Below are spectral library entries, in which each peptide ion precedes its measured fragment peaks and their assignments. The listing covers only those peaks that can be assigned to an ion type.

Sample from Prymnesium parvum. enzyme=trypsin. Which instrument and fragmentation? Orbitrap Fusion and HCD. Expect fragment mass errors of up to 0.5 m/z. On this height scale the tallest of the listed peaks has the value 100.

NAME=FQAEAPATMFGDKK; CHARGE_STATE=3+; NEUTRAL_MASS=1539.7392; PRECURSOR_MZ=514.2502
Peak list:
(129.16 96) [y1-H2O],
(147.18 26) [y1],
(258.19 42) [y2-NH3 or b2-H2O],
(274.22 100) [b5++],
(497.71 42) [y9++],
(547.32 25) [b5],
(594.33 50) [y5],
(725.43 24) [y6],
(809.42 26) [y7-NH3],
(826.50 24) [y7],
(994.54 33) [y9]
Confidence: very strong, 99%

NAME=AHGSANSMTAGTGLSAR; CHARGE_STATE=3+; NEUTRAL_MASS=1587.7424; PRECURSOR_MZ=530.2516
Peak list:
(175.20 20) [y1],
(181.05 21) [a2],
(209.10 54) [b2],
(333.17 23) [y3],
(424.22 17) [b5],
(503.28 47) [y5],
(538.26 40) [b6],
(607.29 21) [b7-H2O],
(625.28 58) [b7],
(626.20 17) [b7 isotope],
(661.33 100) [y7],
(732.40 46) [y8],
(733.43 27) [y8 isotope],
(833.38 30) [y9]
Confidence: very strong, 99%